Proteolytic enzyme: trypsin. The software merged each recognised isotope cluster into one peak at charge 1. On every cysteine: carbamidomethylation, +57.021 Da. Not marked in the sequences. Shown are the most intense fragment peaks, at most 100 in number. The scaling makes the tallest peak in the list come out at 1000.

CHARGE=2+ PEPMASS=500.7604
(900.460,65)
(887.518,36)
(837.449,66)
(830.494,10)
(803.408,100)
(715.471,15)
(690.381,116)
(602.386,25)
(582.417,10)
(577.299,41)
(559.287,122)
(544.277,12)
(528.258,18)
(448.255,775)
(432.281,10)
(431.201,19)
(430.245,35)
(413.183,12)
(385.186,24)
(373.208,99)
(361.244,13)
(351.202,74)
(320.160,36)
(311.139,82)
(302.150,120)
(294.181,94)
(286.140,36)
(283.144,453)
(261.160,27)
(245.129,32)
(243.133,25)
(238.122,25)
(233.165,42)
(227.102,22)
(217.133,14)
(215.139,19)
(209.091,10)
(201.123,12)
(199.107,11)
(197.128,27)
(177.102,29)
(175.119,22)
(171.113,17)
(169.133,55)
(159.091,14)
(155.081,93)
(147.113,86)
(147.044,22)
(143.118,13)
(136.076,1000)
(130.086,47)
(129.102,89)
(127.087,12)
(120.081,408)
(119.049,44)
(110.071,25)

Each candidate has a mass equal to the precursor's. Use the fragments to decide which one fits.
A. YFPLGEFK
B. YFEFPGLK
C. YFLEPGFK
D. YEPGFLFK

C (YFLEPGFK). Tally of matched b and y ions: 5 for A, 4 for B, 8 for C and 3 for D.

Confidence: confident, 99%
Peaks accounted for: 120.081 = immonium F | 127.087 = int. PG-CO | 129.102 = y(1)-H2O | 130.086 = y(1)-NH3 | 136.076 = immonium Y | 147.113 = y(1) | 155.081 = int. PG | 199.107 = int. EP-CO | 209.091 = int. EP-H2O | 215.139 = int. LE-CO | 227.102 = int. EP | 233.165 = int. FL-CO | 243.133 = int. LE | 261.160 = int. FL | 283.144 = a(2) | 294.181 = y(2) | 302.150 = int. PGF | 311.139 = b(2) | 351.202 = y(3) | 430.245 = y(4)-H2O | 448.255 = y(4) | 559.287 = y(5)-H2O | 577.299 = y(5) | 690.381 = y(6) | 837.449 = y(7)